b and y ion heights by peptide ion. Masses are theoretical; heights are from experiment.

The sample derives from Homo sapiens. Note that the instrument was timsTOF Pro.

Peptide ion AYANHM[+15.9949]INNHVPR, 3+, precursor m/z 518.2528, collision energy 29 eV
235.108 308 b2+
254.653 703 y4++
272.172 999 y2+
306.145 148 b3+
368.696 456 y6++
371.240 579 y3+
425.238 709 y7++
498.756 617 y8++
508.299 635 y4+
523.230 80 b9++
557.247 222 b5+
567.285 703 y9++
591.759 401 b10++
622.342 524 y5+
624.307 278 y10++
641.293 271 b11++
659.825 826 y11++
704.282 271 b6+
736.385 401 y6+
741.357 370 y12++
817.366 401 b7+
849.469 574 y7+
931.409 166 b8+
996.504 506 y8+

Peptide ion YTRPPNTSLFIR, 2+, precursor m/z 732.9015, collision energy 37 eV
421.219 999 b3+
435.271 738 y3+
635.388 595 y5+
729.368 250 b6+
736.435 131 y6+
947.531 250 y8+
1030.532 511 b9+
1044.584 333 y9+
1177.600 143 b10+

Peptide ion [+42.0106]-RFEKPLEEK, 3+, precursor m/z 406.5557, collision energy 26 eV
276.155 462 y2+
302.166 491 b4++
308.171 572 y5++
346.187 497 b2+
350.692 439 b5++
405.198 421 y3+
407.235 404 b6++
471.756 404 b7++
475.230 999 b3+
510.274 139 y8++
518.282 502 y4+
536.277 260 b8++
603.325 860 b4+
615.335 537 y5+
700.378 58 b5+
813.462 271 b6+

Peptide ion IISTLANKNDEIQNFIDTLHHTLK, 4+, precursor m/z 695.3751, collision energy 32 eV
227.175 377 b2+
314.207 273 b3+
318.185 224 y5++
361.245 175 y3+
415.255 295 b4+
425.251 420 y7++
482.764 229 y8++
498.303 999 y4+
528.339 279 b5+
539.306 349 y9++
599.376 240 b6+
600.317 349 b11++
612.840 191 y10++
635.362 852 y5+
669.862 497 y11++
713.419 142 b7+
733.891 289 y12++
748.446 240 y6+
790.433 202 y13++
849.494 273 y7+
851.444 562 b15++
912.468 207 y15++
964.521 502 y8+
965.499 126 b17++
969.489 229 y16++
1033.537 55 y17++
1070.584 55 b10+
1077.605 377 y9+
1090.558 404 y18++
1126.077 393 y19++
1182.619 322 y20++
1199.627 306 b11+
1224.674 60 y10+
1312.711 142 b12+
1338.716 55 y11+
1466.775 120 y12+

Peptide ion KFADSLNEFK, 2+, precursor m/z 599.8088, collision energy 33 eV
276.171 378 b2+
294.181 737 y2+
347.208 330 b3+
423.224 524 y3+
462.235 592 b4+
537.267 727 y4+
549.267 534 b5+
650.351 107 y5+
662.351 999 b6+
737.383 582 y6+
776.394 708 b7+
852.410 504 y7+
905.436 543 b8+
923.447 466 y8+
1070.515 689 y9+

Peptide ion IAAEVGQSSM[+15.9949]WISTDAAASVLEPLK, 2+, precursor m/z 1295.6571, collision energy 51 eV
357.250 783 y3+
385.208 252 b4+
484.277 702 b5+
486.292 648 y4+
541.298 387 b6+
599.376 297 y5+
669.357 999 b7+
698.445 90 y6+
756.389 459 b8+
785.477 99 y7+
843.421 504 b9+
856.514 432 y8+
927.551 198 y9+
990.456 549 b10+
1113.615 540 y11+
1176.535 342 b11+
1289.620 468 b12+
1301.695 234 y13+
1376.651 207 b13+
1414.779 207 y14+

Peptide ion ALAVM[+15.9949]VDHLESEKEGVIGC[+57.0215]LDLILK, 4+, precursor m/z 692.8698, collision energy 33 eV
256.166 632 b3+
260.197 999 y2+
373.281 656 y3+
437.757 749 y7++
486.365 460 y4+
502.269 265 b5+
548.279 382 b10++
572.344 78 y10++
601.392 507 y5+
714.476 367 y6+
729.423 421 y13++
784.885 203 b14++
793.945 414 y14++
813.396 539 b15++
837.461 726 y15++
853.424 86 b8+
874.507 297 y7+
901.982 406 y16++
931.528 640 y8+
958.524 242 y17++
1027.054 437 y18++
1027.998 492 b19++
1044.612 359 y9+
1084.540 515 b20++
1084.567 375 y19++
1095.550 195 b10+
1200.702 219 y11+
1207.619 203 y21++
1257.153 312 y22++
1292.672 94 y23++
1329.745 367 y12+

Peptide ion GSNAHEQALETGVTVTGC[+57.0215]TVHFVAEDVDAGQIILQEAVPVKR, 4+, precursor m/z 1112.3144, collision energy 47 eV
398.173 180 b8++
463.775 224 y8++
467.200 431 b5+
499.335 999 y4+
576.859 269 y10++
596.242 187 b6+
598.271 214 b12++
598.404 255 y5+
669.441 438 y6+
697.430 78 y12++
724.301 173 b7+
747.863 177 b15++
795.338 211 b8+
798.387 282 b16++
798.483 184 y7+
818.973 194 y15++
868.507 71 y16++
908.422 211 b9+
926.542 156 y8+
990.542 214 y18++
1037.465 34 b10+
1039.626 85 y9+
1149.034 156 b22++
1149.129 170 y21++
1152.710 34 y10+
1217.658 143 y22++
1298.609 153 b25++
1356.122 75 b26++
1405.656 150 b27++
1450.874 200 y13+
1498.688 109 b29++

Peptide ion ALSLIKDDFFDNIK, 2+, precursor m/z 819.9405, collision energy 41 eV
260.197 999 y2+
272.160 474 b3+
374.240 669 y3+
385.245 796 b4+
489.267 508 y4+
498.329 728 b5+
741.451 93 b7+
783.404 474 y6+
856.477 254 b8+
898.430 85 y7+
1003.546 305 b9+
1013.457 178 y8+
1141.552 618 y9+
1254.636 449 y10+
1265.641 356 b11+
1379.684 93 b12+
1454.753 474 y12+